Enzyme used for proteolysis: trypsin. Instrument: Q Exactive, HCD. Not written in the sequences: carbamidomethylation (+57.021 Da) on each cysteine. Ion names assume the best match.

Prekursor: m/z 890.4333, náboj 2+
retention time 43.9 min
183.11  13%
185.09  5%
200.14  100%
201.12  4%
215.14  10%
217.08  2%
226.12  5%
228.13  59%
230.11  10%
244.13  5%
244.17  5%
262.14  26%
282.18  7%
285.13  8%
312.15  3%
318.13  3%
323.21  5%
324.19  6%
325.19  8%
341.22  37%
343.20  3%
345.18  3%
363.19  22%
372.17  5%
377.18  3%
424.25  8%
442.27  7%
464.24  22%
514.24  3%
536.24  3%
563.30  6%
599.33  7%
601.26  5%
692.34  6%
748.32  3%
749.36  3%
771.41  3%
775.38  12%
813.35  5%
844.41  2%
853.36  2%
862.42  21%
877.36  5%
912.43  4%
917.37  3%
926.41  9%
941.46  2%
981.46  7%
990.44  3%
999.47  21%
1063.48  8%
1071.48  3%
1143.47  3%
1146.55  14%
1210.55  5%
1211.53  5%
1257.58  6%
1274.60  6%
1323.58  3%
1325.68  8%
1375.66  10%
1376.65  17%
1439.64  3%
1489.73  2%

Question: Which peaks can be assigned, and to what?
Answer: 262.14 is y2; 363.19 is y3; 464.24 is y4; 563.30 is y5; 692.34 is y6; 926.41 is y8; 1063.48 is y9; 1439.64 is y12; 228.13 is b2; 341.22 is b3; 442.27 is b4; 244.13 is y2-H2O; 345.18 is y3-H2O; 775.38 is y7-CH4SO; 862.42 is y8-CH4SO; 999.47 is y9-CH4SO; 1146.55 is y10-CH4SO; 1274.60 is y11-CH4SO; 1375.66 is y12-CH4SO; 323.21 is b3-H2O; 324.19 is b3-NH3; 424.25 is b4-H2O; 1071.48 is b9-NH3; 200.14 is a2; 183.11 is internal-VT-H2O; 201.12 is internal-VT; 215.14 is internal-LT; 217.08 is internal-TD; 230.11 is internal-TQ; 285.13 is internal-FH; 318.13 is internal-TTD; 377.18 is internal-TQF; 514.24 is internal-TQFH

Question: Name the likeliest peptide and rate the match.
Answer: NLLTQFHSM(+15.99)EVTTDK (prob. 99%)